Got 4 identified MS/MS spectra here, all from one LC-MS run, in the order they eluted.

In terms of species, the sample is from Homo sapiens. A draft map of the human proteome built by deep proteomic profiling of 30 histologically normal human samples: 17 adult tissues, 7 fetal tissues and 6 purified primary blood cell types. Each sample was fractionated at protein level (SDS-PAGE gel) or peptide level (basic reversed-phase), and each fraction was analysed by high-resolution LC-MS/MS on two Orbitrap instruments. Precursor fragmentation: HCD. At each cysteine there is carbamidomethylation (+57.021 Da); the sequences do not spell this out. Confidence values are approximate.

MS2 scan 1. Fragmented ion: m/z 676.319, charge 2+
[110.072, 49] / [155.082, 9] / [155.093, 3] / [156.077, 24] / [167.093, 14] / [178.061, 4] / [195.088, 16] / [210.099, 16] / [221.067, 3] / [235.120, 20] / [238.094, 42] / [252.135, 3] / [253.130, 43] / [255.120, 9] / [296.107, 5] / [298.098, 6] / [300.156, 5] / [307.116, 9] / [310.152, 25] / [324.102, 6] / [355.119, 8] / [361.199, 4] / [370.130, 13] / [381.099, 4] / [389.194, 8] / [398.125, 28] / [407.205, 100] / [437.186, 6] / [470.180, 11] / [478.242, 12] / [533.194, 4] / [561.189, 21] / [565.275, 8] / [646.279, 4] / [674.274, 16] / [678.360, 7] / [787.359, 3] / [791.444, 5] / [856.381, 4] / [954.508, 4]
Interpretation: [Carbamyl]-GHCYLLSAPGPH
Reliability: very strong, 99%
Peaks accounted for: 156.08 = y1 | 253.13 = y2 | 310.15 = y3 | 407.21 = y4 | 478.24 = y5 | 565.28 = y6 | 678.36 = y7 | 791.44 = y8 | 954.51 = y9 | 238.09 = b2 | 398.13 = b3 | 561.19 = b4 | 674.27 = b5 | 787.36 = b6 | 235.12 = y2-H2O | 389.19 = y4-H2O | 856.38 = b7-H2O | 210.10 = a2 | 370.13 = a3 | 533.19 = a4 | 646.28 = a5 | 155.08 = int(PG) | 252.14 = int(PGP) | 296.11 = int(CY-CO) | 298.10 = int(HC) | 324.10 = int(CY) | 437.19 = int(CYL) | 110.07 = imm H

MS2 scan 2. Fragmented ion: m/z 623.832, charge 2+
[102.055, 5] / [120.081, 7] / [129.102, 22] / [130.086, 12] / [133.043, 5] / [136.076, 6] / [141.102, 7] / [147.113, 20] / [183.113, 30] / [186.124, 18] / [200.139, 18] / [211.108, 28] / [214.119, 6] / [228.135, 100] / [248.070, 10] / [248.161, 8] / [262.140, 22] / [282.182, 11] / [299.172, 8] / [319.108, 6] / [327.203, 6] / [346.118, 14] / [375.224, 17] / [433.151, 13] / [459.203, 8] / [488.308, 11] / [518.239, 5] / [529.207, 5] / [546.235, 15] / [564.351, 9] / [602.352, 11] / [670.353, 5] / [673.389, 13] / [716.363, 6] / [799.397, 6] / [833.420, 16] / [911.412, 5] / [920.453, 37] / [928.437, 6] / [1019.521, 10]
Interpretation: LNVSCANLLDK
Reliability: very strong, 99%
Peaks accounted for: 147.11 = y1 | 262.14 = y2 | 375.22 = y3 | 488.31 = y4 | 602.35 = y5 | 673.39 = y6 | 833.42 = y7 | 920.45 = y8 | 1019.52 = y9 | 228.14 = b2 | 327.20 = b3 | 129.10 = y1-H2O | 130.09 = y1-NH3 | 211.11 = b2-NH3 | 200.14 = a2 | 186.12 = int(NV-CO) | 214.12 = int(NV) | 248.07 = int(SC) | 299.17 = int(ANL) | 319.11 = int(SCA) | 346.12 = int(CAN) | 433.15 = int(SCAN) | 459.20 = int(CANL) | 133.04 = imm C(cam)

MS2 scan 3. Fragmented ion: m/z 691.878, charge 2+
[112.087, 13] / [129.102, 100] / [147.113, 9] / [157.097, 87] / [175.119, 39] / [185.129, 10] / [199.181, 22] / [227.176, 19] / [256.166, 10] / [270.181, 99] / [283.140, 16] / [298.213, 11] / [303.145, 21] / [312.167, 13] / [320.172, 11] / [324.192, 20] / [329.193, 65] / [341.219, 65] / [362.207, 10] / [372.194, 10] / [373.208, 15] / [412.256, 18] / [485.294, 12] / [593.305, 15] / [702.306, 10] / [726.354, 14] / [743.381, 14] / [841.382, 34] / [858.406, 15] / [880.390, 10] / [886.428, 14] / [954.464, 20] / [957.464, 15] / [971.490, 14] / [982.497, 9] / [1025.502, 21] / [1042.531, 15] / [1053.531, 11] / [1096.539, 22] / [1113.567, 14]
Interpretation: [Carbamyl]-LLAALDEERPGR
Reliability: very strong, 99%
Peaks accounted for: 175.12 = y1 | 329.19 = y3 | 485.29 = y4 | 743.38 = y6 | 372.19 = y6++ | 858.41 = y7 | 971.49 = y8 | 1042.53 = y9 | 1113.57 = y10 | 157.10 = b1 | 270.18 = b2 | 341.22 = b3 | 412.26 = b4 | 312.17 = y3-NH3 | 726.35 = y6-NH3 | 841.38 = y7-NH3 | 954.46 = y8-NH3 | 1025.50 = y9-NH3 | 1096.54 = y10-NH3 | 129.10 = a1 | 185.13 = int(LA) | 256.17 = int(LAA) | 112.09 = imm R-NH3

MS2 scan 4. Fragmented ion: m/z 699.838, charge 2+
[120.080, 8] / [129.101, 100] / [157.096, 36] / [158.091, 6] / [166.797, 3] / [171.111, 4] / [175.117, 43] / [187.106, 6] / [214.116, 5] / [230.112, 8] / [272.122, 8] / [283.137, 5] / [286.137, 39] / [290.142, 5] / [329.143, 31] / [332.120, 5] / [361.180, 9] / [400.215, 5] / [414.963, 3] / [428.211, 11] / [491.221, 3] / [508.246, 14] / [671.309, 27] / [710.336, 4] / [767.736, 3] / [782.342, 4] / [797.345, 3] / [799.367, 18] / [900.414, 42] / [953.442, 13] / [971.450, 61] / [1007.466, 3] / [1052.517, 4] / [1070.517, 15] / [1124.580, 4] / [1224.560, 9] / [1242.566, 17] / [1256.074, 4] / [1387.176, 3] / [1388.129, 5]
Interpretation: [Carbamyl]-IGDVATQYFADR
Reliability: very strong, 99%
Peaks accounted for: 175.12 = y1 | 290.14 = y2 | 361.18 = y3 | 508.25 = y4 | 671.31 = y5 | 799.37 = y6 | 900.41 = y7 | 971.45 = y8 | 1070.52 = y9 | 1242.57 = y11 | 157.10 = b1 | 214.12 = b2 | 329.14 = b3 | 428.21 = b4 | 158.09 = y1-NH3 | 491.22 = y4-NH3 | 782.34 = y6-NH3 | 953.44 = y8-H2O | 710.34 = b7-H2O | 129.10 = a1 | 400.22 = a4 | 171.11 = int(VA) | 230.11 = int(TQ) | 272.12 = int(GDV) | 286.14 = int(DVA) | 120.08 = imm F